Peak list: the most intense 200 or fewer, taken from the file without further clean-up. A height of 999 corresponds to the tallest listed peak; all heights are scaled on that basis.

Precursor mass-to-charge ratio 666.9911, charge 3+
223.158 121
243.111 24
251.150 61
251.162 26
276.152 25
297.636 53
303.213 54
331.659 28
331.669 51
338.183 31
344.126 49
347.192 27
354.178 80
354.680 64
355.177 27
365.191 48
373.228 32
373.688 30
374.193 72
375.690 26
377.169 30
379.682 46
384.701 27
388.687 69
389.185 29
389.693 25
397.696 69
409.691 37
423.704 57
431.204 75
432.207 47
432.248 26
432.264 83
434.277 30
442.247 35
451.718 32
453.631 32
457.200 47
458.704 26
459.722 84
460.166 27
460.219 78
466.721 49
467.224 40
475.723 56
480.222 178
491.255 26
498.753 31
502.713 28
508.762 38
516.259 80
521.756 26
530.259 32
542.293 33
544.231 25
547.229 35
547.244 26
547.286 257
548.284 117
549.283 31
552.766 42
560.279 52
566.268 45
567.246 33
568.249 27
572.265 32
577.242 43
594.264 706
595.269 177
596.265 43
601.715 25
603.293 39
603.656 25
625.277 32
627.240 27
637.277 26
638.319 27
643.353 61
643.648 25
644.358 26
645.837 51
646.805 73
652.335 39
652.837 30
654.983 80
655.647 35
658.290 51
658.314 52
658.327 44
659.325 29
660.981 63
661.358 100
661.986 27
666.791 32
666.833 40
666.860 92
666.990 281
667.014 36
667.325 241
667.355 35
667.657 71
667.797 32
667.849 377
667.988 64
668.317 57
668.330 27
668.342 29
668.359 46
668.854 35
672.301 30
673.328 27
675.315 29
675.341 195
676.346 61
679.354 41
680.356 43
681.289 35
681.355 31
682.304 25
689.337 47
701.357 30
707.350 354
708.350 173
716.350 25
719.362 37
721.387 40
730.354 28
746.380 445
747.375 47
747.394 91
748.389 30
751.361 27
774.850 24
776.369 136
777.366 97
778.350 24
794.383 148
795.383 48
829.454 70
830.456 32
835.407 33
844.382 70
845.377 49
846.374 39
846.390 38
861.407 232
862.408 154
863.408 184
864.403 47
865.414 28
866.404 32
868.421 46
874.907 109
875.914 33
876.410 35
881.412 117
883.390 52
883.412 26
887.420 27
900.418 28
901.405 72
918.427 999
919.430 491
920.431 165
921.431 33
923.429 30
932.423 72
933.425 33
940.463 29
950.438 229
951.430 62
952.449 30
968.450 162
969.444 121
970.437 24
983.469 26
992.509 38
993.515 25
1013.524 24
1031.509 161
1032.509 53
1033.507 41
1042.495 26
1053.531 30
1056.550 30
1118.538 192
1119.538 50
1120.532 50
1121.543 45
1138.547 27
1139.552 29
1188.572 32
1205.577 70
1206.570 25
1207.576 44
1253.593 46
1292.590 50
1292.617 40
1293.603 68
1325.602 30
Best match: HINN[+0.9840]NLSSSLGDAQDEKR
P(correct): 65%
Other candidates: HIN[+0.9840]NNLSSSLGDAQDEKR (20%); HINNN[+0.9840]LSSSLGDAQDEKR (10%)
The site of the modification is ambiguous.
Protein: Protein FAM171B (FAM171B, Q6P995)
Position in protein: 496-513
Precursor neutral mass: 1997.951 Da
Marked peaks under the best match: 223.158 a2, 251.150 b2, 297.636 b5 2+, 303.213 y2, 354.178 b6 2+, 354.680 b6 2+ 13C, 365.191 b3, 373.688 y6 2+, 388.687 b7-H2O 2+, 389.185 b7-H2O 2+ 13C, 397.696 b7 2+, 431.204 y7 2+, 432.264 y3, 459.722 y8 2+, 475.723 b9-H2O 2+, 480.222 b4, 516.259 y9 2+, 530.259 y4-NH3, 547.286 y4, 548.284 y4 13C, 549.283 y4 13C2, 566.268 a5, 577.242 b5-NH3, 594.264 b5, 595.269 b5 13C, 603.293 y11 2+, 646.805 y12 2+, 658.314 y5-NH3, 660.981 precursor-H2O 3+, 666.990 precursor 3+, 667.325 precursor 3+ 13C, 667.657 precursor 3+ 13C2, 667.988 precursor 3+ 13C3, 675.341 y5, 676.346 y5 13C, 679.354 a6, 689.337 b6-H2O, 707.350 b6, 708.350 b6 13C, 746.380 y6, 751.361 y14-H2O 2+, 776.369 b7-H2O, 777.366 b7-H2O 13C, 794.383 b7, 795.383 b7 13C, 844.382 y7-NH3, 861.407 y7, 862.408 y7 13C, 863.408 b8-H2O, 866.404 y16-NH3 2+, 874.907 y16 2+, 881.412 b8, 900.418 y8-H2O, 901.405 y8-NH3, 918.427 y8, 919.430 y8 13C, 920.431 y8 13C2, 921.431 y8 13C3, 950.438 b9-H2O, 968.450 b9, 1031.509 y9, 1032.509 y9 13C, 1033.507 y9 13C2, 1118.538 y10, 1119.538 y10 13C, 1120.532 y10 13C2, 1121.543 y10 13C3, 1138.547 b11, 1139.552 b11 13C, 1188.572 y11-NH3, 1205.577 y11, 1206.570 y11 13C, 1253.593 b12, 1292.617 y12

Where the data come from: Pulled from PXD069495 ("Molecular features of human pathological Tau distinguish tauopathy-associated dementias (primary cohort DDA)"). Sample source (organism): Homo sapiens. The sample: material: cerebral cortex; clinical group: chronic traumatic encephalopathy; extract: sarkosyl-insoluble fraction. For digestion, trypsin was used. The instrument used was timsTOF Pro.